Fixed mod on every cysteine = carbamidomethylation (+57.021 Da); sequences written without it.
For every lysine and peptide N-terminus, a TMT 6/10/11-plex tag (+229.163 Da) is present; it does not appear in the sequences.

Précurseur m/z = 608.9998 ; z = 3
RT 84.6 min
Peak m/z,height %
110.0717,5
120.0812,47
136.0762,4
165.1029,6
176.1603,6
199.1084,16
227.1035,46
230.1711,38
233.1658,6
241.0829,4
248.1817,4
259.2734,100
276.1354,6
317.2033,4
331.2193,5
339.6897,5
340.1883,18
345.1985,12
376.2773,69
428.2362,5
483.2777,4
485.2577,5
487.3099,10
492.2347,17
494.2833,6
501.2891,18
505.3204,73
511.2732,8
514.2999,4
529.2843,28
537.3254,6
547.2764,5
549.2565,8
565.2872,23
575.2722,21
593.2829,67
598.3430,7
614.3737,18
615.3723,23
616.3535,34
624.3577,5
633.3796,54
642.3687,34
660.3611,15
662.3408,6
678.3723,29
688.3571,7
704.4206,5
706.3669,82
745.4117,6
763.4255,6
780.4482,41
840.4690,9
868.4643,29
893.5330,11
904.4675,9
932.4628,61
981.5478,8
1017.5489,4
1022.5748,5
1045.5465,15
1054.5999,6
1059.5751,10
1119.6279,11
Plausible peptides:
1) DM[Oxidation]TIPELFQEK [0.99]
Elemental formula: C76[13C]8H135N15[15N]2O25S
Calculated mass: 1823.9745 Da
Precursor mass error: +1.7 ppm
Bond coverage: 10 of 10
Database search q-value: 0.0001
Protein's organism: Bacillus subtilis
Order not fixed by the main ion series: none
Annotated peaks: 120.0812 is Imm-F | 199.1084 is int. PE-CO | 227.1035 is int. PE | 230.1711 is whole tag | 276.1354 is int. FQ | 317.2033 is a1 | 340.1883 is int. IPE | 345.1985 is b1 | 376.2773 is y1 | 428.2362 is b2-CH4SO | 487.3099 is y2-H2O | 492.2347 is b2 | 505.3204 is y2 | 529.2843 is b3-CH4SO | 565.2872 is a3 | 575.2722 is b3-H2O | 593.2829 is b3 | 615.3723 is y3-H2O | 616.3535 is y3-NH3 | 633.3796 is y3 | 642.3687 is b4-CH4SO | 678.3723 is a4 | 688.3571 is b4-H2O | 706.3669 is b4 | 763.4255 is y4-NH3 | 780.4482 is y4 | 868.4643 is b6-CH4SO | 893.5330 is y5 | 904.4675 is a6 | 932.4628 is b6 | 981.5478 is b7-CH4SO | 1017.5489 is a7 | 1022.5748 is y6 | 1045.5465 is b7 | 1119.6279 is y7

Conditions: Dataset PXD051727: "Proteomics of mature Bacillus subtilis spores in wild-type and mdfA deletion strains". Organism: Bacillus subtilis PY79. Conditions of this sample: strain: PY79; material: mature spores; extract: high pH reversed-phase peptide fraction; fraction: 3. The protease used was trypsin. Mass spectrometer: Orbitrap Fusion.